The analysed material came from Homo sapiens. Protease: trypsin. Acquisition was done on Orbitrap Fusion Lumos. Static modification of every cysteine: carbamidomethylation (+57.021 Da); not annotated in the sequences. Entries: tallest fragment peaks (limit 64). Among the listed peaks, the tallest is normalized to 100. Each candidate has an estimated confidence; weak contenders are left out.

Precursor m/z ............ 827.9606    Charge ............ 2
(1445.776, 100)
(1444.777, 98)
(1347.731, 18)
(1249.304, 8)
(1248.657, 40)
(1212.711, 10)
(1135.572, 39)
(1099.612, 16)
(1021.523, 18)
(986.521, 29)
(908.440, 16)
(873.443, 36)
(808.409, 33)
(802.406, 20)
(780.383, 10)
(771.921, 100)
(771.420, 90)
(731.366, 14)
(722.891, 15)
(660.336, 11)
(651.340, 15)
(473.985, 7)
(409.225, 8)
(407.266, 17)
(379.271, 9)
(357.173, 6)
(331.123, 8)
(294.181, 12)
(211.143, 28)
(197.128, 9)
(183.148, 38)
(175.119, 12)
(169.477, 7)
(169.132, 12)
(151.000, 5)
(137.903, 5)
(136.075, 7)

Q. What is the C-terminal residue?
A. Arginine, R.

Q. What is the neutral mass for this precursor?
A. From (m/z − 1.00728) × 2 we get 1653.907 Da.

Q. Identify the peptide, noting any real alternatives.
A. LPPVLNLQELEAYR (firm, 99%)

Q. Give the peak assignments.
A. 136.075 -> immonium Y, 169.132 -> int PV-CO, 175.119 -> y1, 183.148 -> a2, 197.128 -> int PV, 211.143 -> b2, 294.181 -> int PPV, 379.271 -> a4, 407.266 -> b4, 409.225 -> y3, 651.340 -> y5, 722.891 -> y12++, 771.420 -> y13++, 771.921 -> y13++ 13C, 780.383 -> y6, 908.440 -> y7, 1021.523 -> y8, 1135.572 -> y9, 1248.657 -> y10, 1347.731 -> y11, 1444.777 -> y12, 1445.776 -> y12 13C

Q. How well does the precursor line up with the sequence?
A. The expected m/z is 827.9618, making the error -1.4 ppm.